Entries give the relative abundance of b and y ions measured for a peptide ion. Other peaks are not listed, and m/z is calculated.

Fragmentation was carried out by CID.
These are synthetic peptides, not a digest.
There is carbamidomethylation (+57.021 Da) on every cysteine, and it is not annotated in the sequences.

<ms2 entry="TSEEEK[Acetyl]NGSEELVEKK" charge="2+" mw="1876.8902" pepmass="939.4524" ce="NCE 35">
<peak_mz>1132.584 1018.542 1302.690 845.413 917.385 404.250 688.297 746.320 616.403 780.891 745.445 1262.502 874.488 716.370 503.319 566.796 1133.459 1431.733 447.172 860.363 866.400 275.208 888.929 961.520 1474.654 651.849 1004.417 1375.586 1603.697 509.774 576.215</peak_mz>
<ab>999 979 400 370 350 340 300 300 270 270 240 240 160 150 140 140 140 140 130 110 110 100 100 90 90 80 70 70 60 30 30</ab>
<ann>"y10" "y9" "y11" "y14++" "b8" "y3" "b12++" "b6" "y5" "y13++" "y6" "b11" "y7" "y12++" "y4" "y10++" "b10" "y12" "b4" "b7" "b15++" "y2" "y15++" "y8" "b13" "y11++" "b9" "b12" "b14" "y9++" "b5"</ann>
</ms2>

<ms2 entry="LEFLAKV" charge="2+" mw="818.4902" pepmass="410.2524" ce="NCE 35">
<peak_mz>577.371 243.134 702.419 351.713 430.302 574.324 317.218 390.202 706.413 246.181 503.286 289.189 118.086</peak_mz>
<ab>999 529 170 140 110 100 80 70 50 40 40 20 10</ab>
<ann>"y5" "b2" "b6" "b6++" "y4" "b5" "y3" "b3" "y6" "y2" "b4" "y5++" "y1"</ann>
</ms2>

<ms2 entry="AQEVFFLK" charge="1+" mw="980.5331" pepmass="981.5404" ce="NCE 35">
<peak_mz>554.334 653.402 722.351 407.265 835.435 782.445 575.282 428.214 329.146 910.503</peak_mz>
<ab>999 729 579 549 509 400 310 160 110 30</ab>
<ann>"y4" "y5" "b6" "y3" "b7" "y6" "b5" "b4" "b3" "y7"</ann>
</ms2>